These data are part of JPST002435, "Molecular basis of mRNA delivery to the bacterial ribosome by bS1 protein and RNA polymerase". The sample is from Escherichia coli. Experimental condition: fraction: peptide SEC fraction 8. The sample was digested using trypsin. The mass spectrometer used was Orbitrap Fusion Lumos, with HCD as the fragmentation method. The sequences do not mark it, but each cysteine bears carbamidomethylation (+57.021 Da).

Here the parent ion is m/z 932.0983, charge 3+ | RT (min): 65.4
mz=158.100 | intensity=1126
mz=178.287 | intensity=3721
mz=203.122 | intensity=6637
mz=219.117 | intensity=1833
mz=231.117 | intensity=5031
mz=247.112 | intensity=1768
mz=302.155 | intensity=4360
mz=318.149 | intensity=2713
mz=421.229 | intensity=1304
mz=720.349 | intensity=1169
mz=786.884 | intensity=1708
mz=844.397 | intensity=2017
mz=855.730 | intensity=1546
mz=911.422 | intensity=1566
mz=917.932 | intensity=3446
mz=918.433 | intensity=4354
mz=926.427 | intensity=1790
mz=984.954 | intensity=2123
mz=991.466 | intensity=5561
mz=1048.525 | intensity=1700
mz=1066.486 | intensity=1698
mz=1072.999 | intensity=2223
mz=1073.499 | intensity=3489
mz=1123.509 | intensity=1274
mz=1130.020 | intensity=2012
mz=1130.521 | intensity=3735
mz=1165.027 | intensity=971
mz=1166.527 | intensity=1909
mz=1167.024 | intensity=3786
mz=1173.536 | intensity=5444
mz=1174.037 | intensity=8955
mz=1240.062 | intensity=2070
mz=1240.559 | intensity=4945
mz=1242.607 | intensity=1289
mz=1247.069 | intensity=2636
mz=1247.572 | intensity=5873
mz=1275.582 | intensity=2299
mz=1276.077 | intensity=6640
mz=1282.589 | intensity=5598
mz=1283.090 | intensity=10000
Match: MVAFSNYFFDTTQGHSQINGCTVR[Methyl]
Confidence: very likely
Competing matches: none in contention
PTMs: methylation on R24
Calculated mass: 2793.2639 Da
Error: +3.3 ppm
Explained intensity: 69%
Backbone bonds with an ion: 13 of 23
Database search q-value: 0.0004
Source protein: Tryptophanase (tnaA, Q8XB34)
Residues: 128-151
Protein's organism: Escherichia coli
Observed mass: 2793.273 Da
Annotated peaks: 203.122 = a(2)+ | 231.117 = b(2)+ | 302.155 = b(3)+ | 720.349 = y(6)+ | 786.884 = y(14)++ | 844.397 = y(15)++ | 917.932 = y(16)++ | 918.433 = y(16)++ isotope | 926.427 = parent-NH3+++ | 991.466 = y(17)++ | 1048.525 = y(9)+ | 1072.999 = y(18)++ | 1073.499 = y(18)++ isotope | 1123.509 = b(20)++ | 1130.020 = y(19)++ | 1130.521 = y(19)++ isotope | 1165.027 = y(20)-NH3++ | 1173.536 = y(20)++ | 1174.037 = y(20)++ isotope | 1242.607 = y(11)+ | 1247.069 = y(21)++ | 1247.572 = y(21)++ isotope | 1282.589 = y(22)++ | 1283.090 = y(22)++ isotope